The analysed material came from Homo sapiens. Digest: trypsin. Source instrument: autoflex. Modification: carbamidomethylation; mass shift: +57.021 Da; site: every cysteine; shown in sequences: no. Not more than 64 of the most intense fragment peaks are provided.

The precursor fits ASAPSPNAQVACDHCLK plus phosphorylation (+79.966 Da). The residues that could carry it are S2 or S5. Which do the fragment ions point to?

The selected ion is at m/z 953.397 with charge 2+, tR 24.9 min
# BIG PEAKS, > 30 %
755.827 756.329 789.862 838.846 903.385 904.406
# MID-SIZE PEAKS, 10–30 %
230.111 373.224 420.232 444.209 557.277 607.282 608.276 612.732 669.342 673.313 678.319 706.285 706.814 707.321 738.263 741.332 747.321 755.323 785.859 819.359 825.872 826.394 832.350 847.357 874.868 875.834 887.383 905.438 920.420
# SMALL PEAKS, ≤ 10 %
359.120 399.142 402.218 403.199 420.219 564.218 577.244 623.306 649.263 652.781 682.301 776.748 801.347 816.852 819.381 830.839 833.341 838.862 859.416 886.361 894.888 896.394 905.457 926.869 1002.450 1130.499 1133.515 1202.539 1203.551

The modification is located at S5, i.e. ASAPS[+79.9663]PNAQVACDHCLK. The evidence from b3 at 230.111 and y14^2 at 838.846 fits S5 and not S2.

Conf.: almost certain, 99%
Peak annotations:
mz,ion
230.111,b3
402.218,y3-18
403.199,y3-17
420.232,y3
557.277,y4
607.282,b7-98
678.319,b8-98
706.814,y12^2
707.321,y12^2 iso1
741.332,y13-98^2
789.862,y14-98^2
832.350,y6
838.846,y14^2
886.361,b9-18
903.385,y7
904.406,prec-98^2
905.438,b10-98
1002.450,y8
1130.499,y9